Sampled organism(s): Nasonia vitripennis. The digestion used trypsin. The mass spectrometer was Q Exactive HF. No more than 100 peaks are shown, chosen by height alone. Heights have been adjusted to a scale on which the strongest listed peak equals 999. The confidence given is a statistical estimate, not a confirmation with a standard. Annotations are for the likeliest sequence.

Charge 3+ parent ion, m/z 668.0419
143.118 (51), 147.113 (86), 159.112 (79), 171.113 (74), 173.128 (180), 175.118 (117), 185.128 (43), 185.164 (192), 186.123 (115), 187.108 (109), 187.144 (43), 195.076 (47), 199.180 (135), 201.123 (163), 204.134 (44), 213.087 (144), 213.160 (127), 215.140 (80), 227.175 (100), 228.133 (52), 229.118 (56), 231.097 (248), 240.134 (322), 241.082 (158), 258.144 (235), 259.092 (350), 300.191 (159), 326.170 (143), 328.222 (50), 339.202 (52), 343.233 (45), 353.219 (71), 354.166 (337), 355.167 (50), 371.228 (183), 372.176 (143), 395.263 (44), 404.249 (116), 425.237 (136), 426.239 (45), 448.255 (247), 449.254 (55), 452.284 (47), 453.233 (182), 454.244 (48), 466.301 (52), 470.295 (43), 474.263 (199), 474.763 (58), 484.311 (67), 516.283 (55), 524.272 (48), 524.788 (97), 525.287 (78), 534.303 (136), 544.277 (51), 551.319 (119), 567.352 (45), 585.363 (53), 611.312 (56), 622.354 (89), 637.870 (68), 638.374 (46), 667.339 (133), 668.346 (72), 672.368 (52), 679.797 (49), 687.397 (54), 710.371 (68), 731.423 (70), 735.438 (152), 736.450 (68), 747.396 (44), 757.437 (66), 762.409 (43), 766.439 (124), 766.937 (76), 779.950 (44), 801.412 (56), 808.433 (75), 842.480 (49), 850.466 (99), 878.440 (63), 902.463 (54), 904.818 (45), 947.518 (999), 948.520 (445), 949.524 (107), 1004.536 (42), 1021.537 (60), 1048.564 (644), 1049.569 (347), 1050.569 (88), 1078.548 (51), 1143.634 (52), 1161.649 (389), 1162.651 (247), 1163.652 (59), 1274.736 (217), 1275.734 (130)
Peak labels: 147.113: y_1, 404.249: y_3, 551.319: y_4, 622.354: y_5, 735.438: y_6, 850.466: y_7, 947.518: y_8, 474.263: y_8(2+), 1048.564: y_9, 524.788: y_9(2+), 1161.649: y_10, 1274.736: y_11, 637.870: y_11(2+), 766.439: y_14(2+), 259.092: b_2, 372.176: b_3, 258.144: y_2-H2O, 1143.634: y_10-H2O, 757.437: y_14-H2O(2+), 241.082: b_2-H2O, 354.166: b_3-H2O, 453.233: b_4-H2O, 524.272: b_5-H2O, 710.371: b_7-H2O, 231.097: a_2, 143.118: VA-CO internal, 159.112: SV-CO internal, 171.113: VA internal, 185.128: LA internal, 185.164: LV-CO internal, 187.108: SV internal, 187.144: LT-CO internal, 199.180: LL-CO internal, 201.123: DL-CO internal, 213.087: PD internal, 213.160: LV internal, 215.140: LT internal, 227.175: LL internal, 229.118: DL internal, 300.191: SVL internal, 326.170: PDL internal, 328.222: LLT internal, 371.228: LVAS internal, 544.277: PDLAF internal, 672.368: PDLAFK internal, 355.167: b_3-H2O iso1, 474.763: y_8(2+) iso1, 525.287: y_9(2+) iso1, 638.374: y_11(2+) iso1, 766.937: y_14(2+) iso1, 948.520: y_8 iso1, 949.524: y_8 iso2, 1049.569: y_9 iso1, 1050.569: y_9 iso2, 1162.651: y_10 iso1, 1163.652: y_10 iso2, 1275.734: y_11 iso1
Proposed peptide: EELVASVLLTPDLAFKEK
How sure: 99%
Next best: none found
Mods: none
Chemical formula: C92H152N20O29
Intensity explained: 74%
Bond coverage: 13 of 17
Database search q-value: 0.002
Source protein: Superoxide dismutase [Cu-Zn] (100113681, A0A7M7IU96)
Location: 18-35
Organism: Nasonia vitripennis
Observed mass: 2001.104 Da
Order not shown by the fragments: A5-V7, K16-E17